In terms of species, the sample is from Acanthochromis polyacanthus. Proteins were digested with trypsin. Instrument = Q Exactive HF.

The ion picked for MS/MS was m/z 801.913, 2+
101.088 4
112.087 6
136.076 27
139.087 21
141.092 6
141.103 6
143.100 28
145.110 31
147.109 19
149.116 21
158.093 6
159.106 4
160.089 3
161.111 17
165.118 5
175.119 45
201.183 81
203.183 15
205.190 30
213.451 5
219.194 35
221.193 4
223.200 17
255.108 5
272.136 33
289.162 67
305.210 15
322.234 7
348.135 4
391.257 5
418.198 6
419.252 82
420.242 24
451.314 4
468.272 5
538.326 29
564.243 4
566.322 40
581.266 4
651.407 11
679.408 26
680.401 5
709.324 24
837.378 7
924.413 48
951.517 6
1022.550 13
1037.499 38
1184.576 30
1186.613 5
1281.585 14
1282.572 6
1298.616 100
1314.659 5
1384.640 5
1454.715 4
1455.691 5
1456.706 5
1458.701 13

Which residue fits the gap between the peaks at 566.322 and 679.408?
A gap of 113.086 fits leucine or isoleucine (L/I), residue mass 113.084.

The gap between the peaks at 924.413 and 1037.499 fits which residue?
The distance between the peaks is 113.086, which fits the residue mass of leucine or isoleucine (L/I), 113.084.

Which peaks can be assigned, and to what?
112.087 imm. R-NH3; 136.076 imm. Y; 158.093 y1-NH3; 175.119 y1; 272.136 y2-NH3; 289.162 y2; 305.210 whole tag; 391.257 a1; 418.198 y3; 419.252 b1; 538.326 a2; 564.243 y4-NH3; 566.322 b2; 581.266 y4; 651.407 a3; 679.408 b3; 709.324 y6; 837.378 y7; 924.413 y8; 951.517 b6; 1022.550 b7; 1037.499 y9; 1184.576 y10; 1314.659 b9

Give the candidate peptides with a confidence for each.
1) [iTRAQ8plex]-NFISQGAYENR, 99%

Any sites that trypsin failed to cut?
None were missed.

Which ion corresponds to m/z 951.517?
Ion b6 is the peak at m/z 951.517: the first 6 residues (NFISQG), charge 1+.

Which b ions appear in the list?
b1, b2, b3, b6, b7 and b9.

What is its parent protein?
ATPase H+ transporting V1 subunit B2 (A0A3Q1GZJ1), residues 305 to 315.